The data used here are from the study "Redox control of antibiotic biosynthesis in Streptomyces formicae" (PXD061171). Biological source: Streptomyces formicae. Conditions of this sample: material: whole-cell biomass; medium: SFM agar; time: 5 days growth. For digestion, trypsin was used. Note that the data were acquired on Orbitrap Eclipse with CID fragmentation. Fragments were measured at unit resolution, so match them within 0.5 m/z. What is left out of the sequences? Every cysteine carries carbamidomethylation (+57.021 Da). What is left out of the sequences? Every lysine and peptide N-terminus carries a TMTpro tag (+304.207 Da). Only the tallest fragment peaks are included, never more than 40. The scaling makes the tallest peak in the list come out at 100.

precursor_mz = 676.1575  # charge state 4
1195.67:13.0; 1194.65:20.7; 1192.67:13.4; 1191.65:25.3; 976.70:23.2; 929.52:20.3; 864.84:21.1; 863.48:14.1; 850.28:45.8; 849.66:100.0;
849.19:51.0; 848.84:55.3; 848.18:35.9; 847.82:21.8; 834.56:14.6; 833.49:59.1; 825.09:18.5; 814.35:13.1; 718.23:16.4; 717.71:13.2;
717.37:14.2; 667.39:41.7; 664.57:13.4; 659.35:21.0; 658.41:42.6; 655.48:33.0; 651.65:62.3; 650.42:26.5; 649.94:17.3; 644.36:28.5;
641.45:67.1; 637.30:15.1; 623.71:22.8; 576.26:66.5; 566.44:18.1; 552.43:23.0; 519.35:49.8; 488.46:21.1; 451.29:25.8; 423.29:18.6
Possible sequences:
1) REGFELTVGKPEVVTK, probability 90%
Modifications: only the fixed ones | Molecular formula: C104[13C]21H208N24[15N]6O34 | Precursor error: +0.5 ppm | Intensity explained: 23% | Bonds covered: 5 of 15 | Protein: Large ribosomal subunit assembly factor BipA (bipA, A0A291QF95) | Organism: Streptomyces formicae | Precursor neutral mass: 2700.601 Da
Annotated peaks:
576.26: b10^3
651.65: y3
833.49: y10^2
451.29: y1
976.70: y6
552.43: y2
863.48: b10^2
717.71: b14^3